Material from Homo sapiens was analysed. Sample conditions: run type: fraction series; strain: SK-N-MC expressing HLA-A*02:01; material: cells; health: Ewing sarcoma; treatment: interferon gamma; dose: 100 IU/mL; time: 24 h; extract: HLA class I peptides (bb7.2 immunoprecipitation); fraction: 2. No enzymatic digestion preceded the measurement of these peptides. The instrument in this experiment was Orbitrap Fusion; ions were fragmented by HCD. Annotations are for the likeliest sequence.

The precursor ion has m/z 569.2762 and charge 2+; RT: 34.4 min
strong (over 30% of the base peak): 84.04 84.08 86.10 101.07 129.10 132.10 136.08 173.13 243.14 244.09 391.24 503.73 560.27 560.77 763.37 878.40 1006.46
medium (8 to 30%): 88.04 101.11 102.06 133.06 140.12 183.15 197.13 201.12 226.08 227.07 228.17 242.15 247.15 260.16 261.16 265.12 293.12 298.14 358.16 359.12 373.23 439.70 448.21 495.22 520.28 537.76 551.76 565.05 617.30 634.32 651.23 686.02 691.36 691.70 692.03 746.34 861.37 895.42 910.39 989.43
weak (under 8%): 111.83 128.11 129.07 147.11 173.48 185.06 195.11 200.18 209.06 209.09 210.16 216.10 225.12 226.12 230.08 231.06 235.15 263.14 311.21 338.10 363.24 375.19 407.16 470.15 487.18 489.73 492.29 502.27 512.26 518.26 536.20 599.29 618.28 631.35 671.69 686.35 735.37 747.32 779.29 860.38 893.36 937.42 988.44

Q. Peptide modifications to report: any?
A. No modifications to list.

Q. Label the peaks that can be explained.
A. 84.04 [imm E-H2O] | 84.08 [imm K-NH3] | 86.10 [imm L/I] | 88.04 [imm D] | 101.07 [imm Q] | 101.11 [a1] | 102.06 [imm E] | 132.10 [y1] | 136.08 [imm Y] | 200.18 [a2] | 210.16 [b2-H2O] | 216.10 [internal-EN-CO] | 226.08 [internal-EN-H2O] | 228.17 [b2] | 235.15 [internal-VY-CO] | 242.15 [y2-H2O] | 243.14 [y2-NH3] | 244.09 [internal-EN] | 260.16 [y2] | 263.14 [internal-VY] | 265.12 [internal-YE-CO] | 293.12 [internal-YE] | 358.16 [y3-NH3] | 359.12 [internal-NED] | 363.24 [a3] | 373.23 [b3-H2O] | 375.19 [y3] | 391.24 [b3] | 407.16 [internal-YEN] | 439.70 [b7(2+)] | 487.18 [internal-NEDQ] | 492.29 [a4] | 495.22 [b8-NH3(2+)] | 502.27 [b4-H2O] | 503.73 [b8(2+)] | 520.28 [b4] | 536.20 [internal-YENE] | 560.27 [precursor-H2O(2+)] | 560.77 [precursor-NH3(2+)] | 617.30 [b5-NH3] | 618.28 [y5] | 634.32 [b5] | 735.37 [a6] | 746.34 [b6-NH3] | 747.32 [y6] | 763.37 [b6] | 860.38 [b7-H2O] | 861.37 [b7-NH3] | 878.40 [b7] | 893.36 [y7-NH3] | 910.39 [y7] | 988.44 [b8-H2O] | 989.43 [b8-NH3] | 1006.46 [b8]

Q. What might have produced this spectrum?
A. KVYENEDQL
Assignment confidence: confident, 99%

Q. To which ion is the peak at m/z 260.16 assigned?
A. What appears at m/z 260.16 is y2, namely the last 2 residues (QL), charge 1+.

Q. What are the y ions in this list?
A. y1, y2, y3, y5, y6 and y7.